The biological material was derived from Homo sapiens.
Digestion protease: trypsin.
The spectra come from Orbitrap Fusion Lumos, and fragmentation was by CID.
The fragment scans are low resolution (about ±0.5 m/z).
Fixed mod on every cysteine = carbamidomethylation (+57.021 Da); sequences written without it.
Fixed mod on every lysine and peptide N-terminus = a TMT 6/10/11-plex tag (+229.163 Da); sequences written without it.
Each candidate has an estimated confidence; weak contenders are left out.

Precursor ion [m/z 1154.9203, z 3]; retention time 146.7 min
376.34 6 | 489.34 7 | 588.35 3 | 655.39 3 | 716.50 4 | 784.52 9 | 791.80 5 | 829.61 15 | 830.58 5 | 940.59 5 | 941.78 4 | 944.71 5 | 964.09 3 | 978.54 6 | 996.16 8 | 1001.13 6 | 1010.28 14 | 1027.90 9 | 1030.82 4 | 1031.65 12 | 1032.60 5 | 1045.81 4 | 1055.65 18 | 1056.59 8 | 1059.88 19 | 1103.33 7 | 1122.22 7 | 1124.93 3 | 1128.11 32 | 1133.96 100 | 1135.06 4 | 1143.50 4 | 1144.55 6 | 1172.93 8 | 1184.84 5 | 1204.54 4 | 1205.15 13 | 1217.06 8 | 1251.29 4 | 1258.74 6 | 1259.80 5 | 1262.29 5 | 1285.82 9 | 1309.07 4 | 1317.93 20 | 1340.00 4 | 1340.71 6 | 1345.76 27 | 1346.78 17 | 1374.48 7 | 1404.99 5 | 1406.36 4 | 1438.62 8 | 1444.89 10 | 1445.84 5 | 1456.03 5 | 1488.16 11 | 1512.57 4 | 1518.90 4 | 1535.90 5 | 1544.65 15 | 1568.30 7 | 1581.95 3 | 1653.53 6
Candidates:
1. VVNIEGVDSNM[Oxidation]CCGTHVSNLSDLQVIK, probability 0.99
Modifications: oxidation on M11
Theoretical neutral mass: 3461.7359 Da
Precursor mass error: +0.9 ppm
Share of listed intensity explained: 46%
Cleavages seen: 15 of 26
Protein: Alanyl-tRNA editing protein Aarsd1 (AARSD1, Q9BTE6)
Location: 198-224
Taxon: Homo sapiens
Precursor neutral mass: 3461.739 Da
Order not fixed by the main ion series: V1-I4, G6-V7, S9-T15, N19-L20
Peak labels: y1 = 376.34; y2 = 489.34; y3 = 588.35; b4 = 655.39; y4 = 716.50; b5 = 784.52; y5 = 829.61; y5 M+1 = 830.58; b7 = 940.59; b7 M+1 = 941.78; y6 = 944.71; b16++ = 1010.28; y7 = 1031.65; y7 M+1 = 1032.60; b8 = 1055.65; b8 M+1 = 1056.59; b17++ = 1059.88; y19++ = 1204.54; y9 = 1258.74; y9 M+1 = 1259.80; y20++ = 1262.29; b22++ = 1317.93; y10 = 1345.76; y10 M+1 = 1346.78; y11 = 1444.89; y11 M+1 = 1445.84; b25++ = 1488.16; b26++ = 1544.65; y12 = 1581.95